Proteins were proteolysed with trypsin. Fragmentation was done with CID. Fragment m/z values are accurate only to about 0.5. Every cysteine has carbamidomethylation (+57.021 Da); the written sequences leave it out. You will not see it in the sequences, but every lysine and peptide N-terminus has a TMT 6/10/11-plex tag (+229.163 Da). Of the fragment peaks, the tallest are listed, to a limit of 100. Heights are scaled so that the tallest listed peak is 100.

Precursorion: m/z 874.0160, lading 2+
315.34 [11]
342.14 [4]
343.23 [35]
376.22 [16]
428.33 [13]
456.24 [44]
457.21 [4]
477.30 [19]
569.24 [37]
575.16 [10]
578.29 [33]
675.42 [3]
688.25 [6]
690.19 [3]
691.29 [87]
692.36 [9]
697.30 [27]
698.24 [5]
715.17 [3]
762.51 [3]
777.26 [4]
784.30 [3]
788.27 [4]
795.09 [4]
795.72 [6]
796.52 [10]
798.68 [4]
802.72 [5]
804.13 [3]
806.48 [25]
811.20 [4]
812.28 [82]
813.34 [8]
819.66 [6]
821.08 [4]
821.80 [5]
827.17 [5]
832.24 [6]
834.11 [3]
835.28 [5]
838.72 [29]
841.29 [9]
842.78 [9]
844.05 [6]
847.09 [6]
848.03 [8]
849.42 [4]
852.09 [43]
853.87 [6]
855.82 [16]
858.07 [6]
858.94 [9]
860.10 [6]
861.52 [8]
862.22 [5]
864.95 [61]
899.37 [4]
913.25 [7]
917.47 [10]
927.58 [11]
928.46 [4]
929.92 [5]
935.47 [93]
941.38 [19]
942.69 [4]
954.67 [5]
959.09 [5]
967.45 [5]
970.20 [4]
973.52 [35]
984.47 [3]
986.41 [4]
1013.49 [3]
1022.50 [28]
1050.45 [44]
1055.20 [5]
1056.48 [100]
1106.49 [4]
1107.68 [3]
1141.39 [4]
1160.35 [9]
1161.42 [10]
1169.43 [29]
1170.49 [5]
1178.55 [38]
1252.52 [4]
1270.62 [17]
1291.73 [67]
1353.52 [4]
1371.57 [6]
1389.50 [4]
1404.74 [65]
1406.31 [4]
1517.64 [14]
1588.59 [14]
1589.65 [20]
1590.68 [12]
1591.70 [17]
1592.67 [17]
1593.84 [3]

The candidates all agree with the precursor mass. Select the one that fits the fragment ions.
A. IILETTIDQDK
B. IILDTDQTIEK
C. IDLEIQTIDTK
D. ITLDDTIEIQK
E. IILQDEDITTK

Select E (IILQDEDITTK). In terms of matched b and y ions, the counts are 11 for A, 9 for B, 9 for C, 4 for D and 20 for E.

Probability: 0.99
Explained peaks:
a1: 315.34
b1: 343.23
y1: 376.22
a2: 428.33
b2: 456.24
b2 isotope: 457.21
y2: 477.30
b3: 569.24
y3: 578.29
y4: 691.29
y4 isotope: 692.36
b4: 697.30
b4 isotope: 698.24
y5: 806.48
b5: 812.28
b5 isotope: 813.34
precursor-H2O^2: 864.95
y6-H2O: 917.47
y6: 935.47
b6: 941.38
y7: 1050.45
b7: 1056.48
y8-NH3: 1161.42
b8: 1169.43
b8 isotope: 1170.49
y8: 1178.55
b9-H2O: 1252.52
b9: 1270.62
y9: 1291.73
b10-H2O: 1353.52
b10: 1371.57
y10: 1404.74